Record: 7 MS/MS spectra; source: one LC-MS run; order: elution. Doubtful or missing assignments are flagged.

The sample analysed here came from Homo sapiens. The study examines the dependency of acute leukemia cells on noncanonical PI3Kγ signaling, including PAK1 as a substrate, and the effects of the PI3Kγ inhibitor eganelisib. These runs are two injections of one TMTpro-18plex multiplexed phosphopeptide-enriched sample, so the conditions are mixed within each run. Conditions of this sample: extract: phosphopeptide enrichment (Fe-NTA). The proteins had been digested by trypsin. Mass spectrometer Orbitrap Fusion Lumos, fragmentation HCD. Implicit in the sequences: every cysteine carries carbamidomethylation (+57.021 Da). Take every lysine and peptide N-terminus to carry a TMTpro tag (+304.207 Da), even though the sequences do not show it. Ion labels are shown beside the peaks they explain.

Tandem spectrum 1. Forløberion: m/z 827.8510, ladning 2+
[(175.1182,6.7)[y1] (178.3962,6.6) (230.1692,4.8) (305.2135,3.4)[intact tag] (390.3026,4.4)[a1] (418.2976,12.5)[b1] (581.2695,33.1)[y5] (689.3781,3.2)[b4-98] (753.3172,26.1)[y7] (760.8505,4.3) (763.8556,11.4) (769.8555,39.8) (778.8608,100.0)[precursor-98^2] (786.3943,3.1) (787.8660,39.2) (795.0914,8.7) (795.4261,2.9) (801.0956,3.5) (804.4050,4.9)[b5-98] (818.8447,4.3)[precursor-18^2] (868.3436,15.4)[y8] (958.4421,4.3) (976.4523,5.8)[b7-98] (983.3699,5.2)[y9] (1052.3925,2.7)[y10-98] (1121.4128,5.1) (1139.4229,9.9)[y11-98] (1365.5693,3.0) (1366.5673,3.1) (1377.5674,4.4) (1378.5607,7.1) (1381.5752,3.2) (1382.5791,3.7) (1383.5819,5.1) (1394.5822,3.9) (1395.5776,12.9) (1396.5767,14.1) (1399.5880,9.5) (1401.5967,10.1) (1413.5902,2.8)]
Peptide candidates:
- LSS[Phospho]DDGDSSTMR | 0.80
- LS[Phospho]SDDGDSSTMR | 0.15
The fragments leave the site open.
Species: Homo sapiens

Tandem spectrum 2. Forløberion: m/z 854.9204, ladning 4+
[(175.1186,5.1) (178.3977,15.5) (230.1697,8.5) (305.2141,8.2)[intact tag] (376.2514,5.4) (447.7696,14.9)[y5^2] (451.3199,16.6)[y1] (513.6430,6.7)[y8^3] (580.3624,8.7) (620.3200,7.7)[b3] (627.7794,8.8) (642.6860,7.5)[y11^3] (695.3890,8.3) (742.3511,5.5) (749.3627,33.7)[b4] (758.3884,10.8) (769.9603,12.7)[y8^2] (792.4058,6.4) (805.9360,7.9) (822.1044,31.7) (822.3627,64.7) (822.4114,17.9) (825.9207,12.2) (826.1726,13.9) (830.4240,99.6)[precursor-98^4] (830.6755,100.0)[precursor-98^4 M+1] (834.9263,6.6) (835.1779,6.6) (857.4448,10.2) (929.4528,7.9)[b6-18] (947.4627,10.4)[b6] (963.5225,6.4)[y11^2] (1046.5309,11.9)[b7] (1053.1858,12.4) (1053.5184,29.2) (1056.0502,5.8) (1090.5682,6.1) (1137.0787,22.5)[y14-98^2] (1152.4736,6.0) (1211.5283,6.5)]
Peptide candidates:
- EGEEPTVYS[Phospho]DEEEPKDESARK | 0.85
- something else | 0.15
Modifications: phosphorylation on S9; Error: +1.0 ppm; Intensity explained: 53%; Cleavages seen: 8 of 20; Species: Homo sapiens

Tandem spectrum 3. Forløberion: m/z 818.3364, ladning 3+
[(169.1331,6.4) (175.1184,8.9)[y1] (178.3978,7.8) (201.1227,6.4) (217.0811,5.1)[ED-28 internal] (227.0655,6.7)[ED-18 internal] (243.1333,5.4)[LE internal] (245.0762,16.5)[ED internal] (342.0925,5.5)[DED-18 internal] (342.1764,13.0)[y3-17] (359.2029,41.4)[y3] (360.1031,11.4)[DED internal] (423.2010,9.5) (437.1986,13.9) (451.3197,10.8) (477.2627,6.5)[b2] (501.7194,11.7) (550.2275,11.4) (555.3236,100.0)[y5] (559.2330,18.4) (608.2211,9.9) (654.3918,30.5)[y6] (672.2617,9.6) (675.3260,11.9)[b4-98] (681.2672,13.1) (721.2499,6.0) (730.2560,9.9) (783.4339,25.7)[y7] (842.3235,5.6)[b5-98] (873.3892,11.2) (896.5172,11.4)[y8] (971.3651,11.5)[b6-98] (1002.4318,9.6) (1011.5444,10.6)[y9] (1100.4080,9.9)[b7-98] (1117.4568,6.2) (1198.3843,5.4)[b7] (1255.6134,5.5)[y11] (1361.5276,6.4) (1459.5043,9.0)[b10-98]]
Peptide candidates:
- GDS[Phospho]ES[Phospho]EEDEDLEVPVPSR | 0.99
Modifications: phosphorylation on S3 and phosphorylation on S5; Error: -0.8 ppm; Intensity explained: 67%; Cleavages seen: 9 of 17; Species: Homo sapiens

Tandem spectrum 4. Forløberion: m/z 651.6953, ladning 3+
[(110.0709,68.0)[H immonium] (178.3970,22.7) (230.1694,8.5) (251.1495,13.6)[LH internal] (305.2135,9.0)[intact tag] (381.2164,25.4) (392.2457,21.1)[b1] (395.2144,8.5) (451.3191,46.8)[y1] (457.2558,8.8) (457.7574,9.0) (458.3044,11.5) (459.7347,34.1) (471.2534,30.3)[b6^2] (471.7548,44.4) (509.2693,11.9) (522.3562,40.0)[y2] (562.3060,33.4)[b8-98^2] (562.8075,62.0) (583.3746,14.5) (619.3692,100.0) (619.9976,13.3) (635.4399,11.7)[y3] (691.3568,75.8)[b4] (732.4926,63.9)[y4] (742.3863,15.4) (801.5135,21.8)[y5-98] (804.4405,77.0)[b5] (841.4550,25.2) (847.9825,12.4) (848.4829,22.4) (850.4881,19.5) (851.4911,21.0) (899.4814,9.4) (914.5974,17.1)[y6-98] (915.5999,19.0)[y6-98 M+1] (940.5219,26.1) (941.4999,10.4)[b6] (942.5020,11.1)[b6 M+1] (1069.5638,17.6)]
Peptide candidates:
- SPSDLHIS[Phospho]PLAK | 0.99
Modifications: phosphorylation on S8; Error: +0.6 ppm; Intensity explained: 51%; Cleavages seen: 8 of 11; Species: Homo sapiens

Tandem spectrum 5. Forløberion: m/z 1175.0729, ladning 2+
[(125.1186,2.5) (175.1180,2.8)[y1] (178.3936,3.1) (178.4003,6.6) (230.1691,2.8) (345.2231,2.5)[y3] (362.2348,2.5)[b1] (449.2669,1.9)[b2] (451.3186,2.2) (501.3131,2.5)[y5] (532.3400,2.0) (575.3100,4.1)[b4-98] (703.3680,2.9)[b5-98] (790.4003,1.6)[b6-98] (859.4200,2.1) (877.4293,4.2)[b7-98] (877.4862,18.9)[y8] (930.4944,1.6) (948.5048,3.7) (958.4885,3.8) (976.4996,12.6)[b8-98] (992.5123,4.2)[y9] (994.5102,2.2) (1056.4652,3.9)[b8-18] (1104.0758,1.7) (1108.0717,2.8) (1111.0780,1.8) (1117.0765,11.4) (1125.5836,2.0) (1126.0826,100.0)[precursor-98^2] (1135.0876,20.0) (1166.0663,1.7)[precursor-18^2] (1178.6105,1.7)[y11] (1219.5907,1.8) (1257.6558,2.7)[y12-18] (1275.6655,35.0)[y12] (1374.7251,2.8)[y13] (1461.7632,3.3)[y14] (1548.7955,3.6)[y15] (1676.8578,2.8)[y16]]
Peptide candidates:
- GSGS[Phospho]QSSVPSVDQFTGVGIR | 0.98
Modifications: phosphorylation on S4; Error: -0.9 ppm; Intensity explained: 75%; Cleavages seen: 13 of 19; Species: Homo sapiens

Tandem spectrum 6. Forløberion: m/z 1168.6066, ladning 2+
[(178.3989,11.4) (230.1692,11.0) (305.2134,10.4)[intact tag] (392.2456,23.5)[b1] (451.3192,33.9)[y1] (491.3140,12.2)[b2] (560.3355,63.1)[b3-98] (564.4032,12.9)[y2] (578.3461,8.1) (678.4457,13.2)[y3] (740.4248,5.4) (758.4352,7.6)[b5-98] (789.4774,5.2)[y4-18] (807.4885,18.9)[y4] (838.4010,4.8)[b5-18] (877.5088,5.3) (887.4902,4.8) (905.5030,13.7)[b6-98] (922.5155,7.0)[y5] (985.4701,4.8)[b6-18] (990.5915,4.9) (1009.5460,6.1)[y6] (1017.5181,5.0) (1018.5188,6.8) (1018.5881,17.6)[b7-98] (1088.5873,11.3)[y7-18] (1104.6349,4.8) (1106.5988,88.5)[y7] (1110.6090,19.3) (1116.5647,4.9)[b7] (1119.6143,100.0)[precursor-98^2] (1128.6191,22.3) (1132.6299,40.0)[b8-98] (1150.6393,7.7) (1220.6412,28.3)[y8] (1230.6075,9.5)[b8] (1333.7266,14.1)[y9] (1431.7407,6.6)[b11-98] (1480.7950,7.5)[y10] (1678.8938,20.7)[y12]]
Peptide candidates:
- SVS[Phospho]PTFLNPSDENLK | 0.99
Modifications: phosphorylation on S3; Error: +1.2 ppm; Intensity explained: 83%; Cleavages seen: 13 of 14; Species: Homo sapiens

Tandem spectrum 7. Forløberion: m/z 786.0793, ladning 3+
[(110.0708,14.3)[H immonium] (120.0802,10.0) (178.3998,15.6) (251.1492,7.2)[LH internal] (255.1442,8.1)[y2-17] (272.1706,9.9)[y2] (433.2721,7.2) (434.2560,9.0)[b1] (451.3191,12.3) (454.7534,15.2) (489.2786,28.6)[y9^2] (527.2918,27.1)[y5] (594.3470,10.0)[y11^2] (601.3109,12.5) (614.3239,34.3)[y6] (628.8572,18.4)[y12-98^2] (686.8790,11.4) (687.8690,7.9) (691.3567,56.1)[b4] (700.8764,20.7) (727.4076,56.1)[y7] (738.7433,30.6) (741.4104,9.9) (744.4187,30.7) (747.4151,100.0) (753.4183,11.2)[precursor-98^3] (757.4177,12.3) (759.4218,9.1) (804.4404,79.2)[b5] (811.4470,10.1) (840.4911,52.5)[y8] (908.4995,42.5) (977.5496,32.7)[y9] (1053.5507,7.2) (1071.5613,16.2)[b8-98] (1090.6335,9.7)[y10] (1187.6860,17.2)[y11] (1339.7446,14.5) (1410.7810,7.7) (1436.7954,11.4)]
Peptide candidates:
- EAGELPTS[Phospho]PLHLLSPGTPR | 0.98
Modifications: phosphorylation on S8; Error: +0.0 ppm; Intensity explained: 56%; Cleavages seen: 11 of 18; Species: Homo sapiens